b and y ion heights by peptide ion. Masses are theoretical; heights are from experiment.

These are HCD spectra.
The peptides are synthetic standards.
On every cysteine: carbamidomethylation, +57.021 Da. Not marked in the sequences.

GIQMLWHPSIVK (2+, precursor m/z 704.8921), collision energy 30
147.11 <28> "y1"
171.11 <29> "b2"
246.18 <21> "y2"
299.17 <100> "b3"
359.27 <4> "y3"
430.21 <31> "b4"
433.75 <3> "y7 2+"
446.30 <11> "y4"
490.29 <4> "y8 2+"
543.35 <99> "y5"
555.81 <6> "y9 2+"
619.84 <20> "y10 2+"
676.38 <3> "y11 2+"
680.41 <52> "y6"
729.38 <11> "b6"
866.49 <91> "y7"
979.57 <46> "y8"
1050.52 <4> "b9"
1110.61 <45> "y9"
1163.60 <8> "b10"
1238.67 <11> "y10"
1262.67 <9> "b11"

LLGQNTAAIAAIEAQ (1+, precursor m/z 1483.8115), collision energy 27
218.11 <1> "y2"
347.16 <2> "y3"
412.26 <4> "b4"
460.24 <4> "y4"
526.30 <4> "b5"
531.28 <4> "y5"
602.31 <6> "y6"
627.35 <5> "b6"
698.38 <19> "b7"
715.40 <10> "y7"
769.42 <62> "b8"
786.44 <10> "y8"
857.47 <4> "y9"
882.50 <79> "b9"
953.54 <63> "b10"
958.52 <2> "y10"
1024.58 <100> "b11"
1072.56 <3> "y11"
1137.66 <56> "b12"
1257.64 <6> "y13"
1266.71 <37> "b13"
1337.74 <25> "b14"

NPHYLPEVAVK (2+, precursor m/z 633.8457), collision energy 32
147.11 <15> "y1"
212.10 <3> "b2"
246.18 <10> "y2"
317.22 <7> "y3"
349.16 <5> "b3"
416.29 <7> "y4"
475.74 <3> "b8 2+"
511.26 <2> "b9 2+"
512.23 <2> "b4"
528.30 <100> "y9 2+"
576.82 <7> "y10 2+"
642.38 <23> "y6"
755.47 <23> "y7"
851.40 <3> "b7"
918.53 <32> "y8"
950.47 <2> "b8"
1021.51 <4> "b9"
1055.59 <8> "y9"

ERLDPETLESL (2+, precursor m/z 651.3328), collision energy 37
132.10 <31> "y1"
219.13 <45> "y2"
286.15 <4> "b2"
348.18 <1> "y3"
370.68 <2> "b6 2+"
399.24 <2> "b3"
421.21 <6> "b7 2+"
477.75 <2> "b8 2+"
514.26 <100> "b4"
542.27 <1> "b9 2+"
611.31 <4> "b5"
740.36 <34> "b6"
841.41 <45> "b7"
954.49 <22> "b8"
1083.53 <24> "b9"
1170.56 <3> "b10"

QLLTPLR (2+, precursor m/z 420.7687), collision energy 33
175.12 <70> "y1"
242.15 <5> "b2"
243.66 <3> "y4 2+"
288.20 <5> "y2"
355.23 <4> "b3"
385.26 <95> "y3"
486.30 <63> "y4"
599.39 <100> "y5"
712.47 <14> "y6"

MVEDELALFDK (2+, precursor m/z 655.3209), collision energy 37
147.11 <30> "y1"
231.12 <65> "b2"
262.14 <63> "y2"
360.16 <7> "b3"
409.21 <100> "y3"
475.19 <5> "b4"
522.29 <71> "y4"
593.33 <57> "y5"
604.23 <2> "b5"
706.41 <28> "y6"
835.46 <20> "y7"
950.48 <30> "y8"
1079.53 <50> "y9"
1178.59 <10> "y10"

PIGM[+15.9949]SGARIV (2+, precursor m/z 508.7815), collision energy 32
211.14 <26> "b2"
268.17 <10> "b3"
375.20 <2> "y7 2+"
387.27 <1> "y3"
393.70 <5> "b8 2+"
415.20 <4> "b4"
450.24 <3> "b9 2+"
458.31 <1> "y4"
460.26 <3> "y9 2+"
515.33 <11> "y5"
602.36 <26> "y6"
749.40 <7> "y7"
806.42 <100> "y8"
919.50 <24> "y9"

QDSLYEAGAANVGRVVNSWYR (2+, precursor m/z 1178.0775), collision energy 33
175.12 <13> "y1"
244.09 <3> "b2"
331.12 <3> "b3"
338.18 <1> "y2"
444.21 <3> "b4"
611.29 <4> "y4"
675.36 <1> "y11 2+"
725.34 <4> "y5"
736.31 <1> "b6"
746.39 <1> "y13 2+"
774.91 <3> "y14 2+"
810.42 <29> "y15 2+"
824.40 <3> "y6"
874.95 <1> "y16 2+"
923.47 <5> "y7"
956.48 <3> "y17 2+"
1013.02 <3> "y18 2+"
1056.53 <100> "y19 2+"

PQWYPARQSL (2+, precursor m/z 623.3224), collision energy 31
132.10 <2> "y1"
219.13 <1> "y2"
226.12 <74> "b2"
336.20 <5> "y6 2+"
412.20 <25> "b3"
417.73 <1> "y7 2+"
503.29 <3> "y4"
514.26 <1> "b8 2+"
557.78 <2> "b9 2+"
574.33 <4> "y5"
575.26 <9> "b4"
671.38 <90> "y6"
834.45 <52> "y7"
1020.53 <100> "y8"
1148.58 <12> "y9"

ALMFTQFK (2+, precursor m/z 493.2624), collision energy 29
147.11 <4> "y1"
185.13 <47> "b2"
294.18 <14> "y2"
316.17 <5> "b3"
401.20 <4> "y6 2+"
422.24 <8> "y3"
463.24 <1> "b4"
523.29 <35> "y4"
670.36 <68> "y5"
801.40 <100> "y6"
914.48 <4> "y7"

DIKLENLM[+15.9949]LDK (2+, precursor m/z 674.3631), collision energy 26
147.11 <8> "y1"
229.12 <5> "b2"
262.14 <9> "y2"
357.21 <7> "b3"
375.22 <6> "y3"
470.30 <18> "b4"
522.26 <6> "y4"
560.31 <100> "y9 2+"
599.34 <8> "b5"
616.85 <71> "y10 2+"
635.34 <5> "y5"
713.38 <2> "b6"
749.39 <13> "y6"
826.47 <2> "b7"
878.43 <33> "y7"
973.50 <5> "b8"
991.51 <51> "y8"
1086.59 <3> "b9"
1119.61 <10> "y9"
1201.61 <6> "b10"

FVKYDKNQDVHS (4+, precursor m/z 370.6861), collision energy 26
106.05 <11> "y1"
188.12 <2> "b3 2+"
243.11 <20> "y2"
247.14 <7> "b2"
342.18 <22> "y3"
411.87 <40> "y10 3+"
414.20 <10> "y7 2+"
444.89 <83> "y11 3+"
457.20 <12> "y4"
471.72 <18> "y8 2+"
553.25 <100> "y9 2+"
569.78 <6> "b9 2+"
585.26 <5> "y5"
617.30 <33> "y10 2+"
619.31 <2> "b10 2+"
699.31 <8> "y6"
827.40 <2> "y7"
942.43 <2> "y8"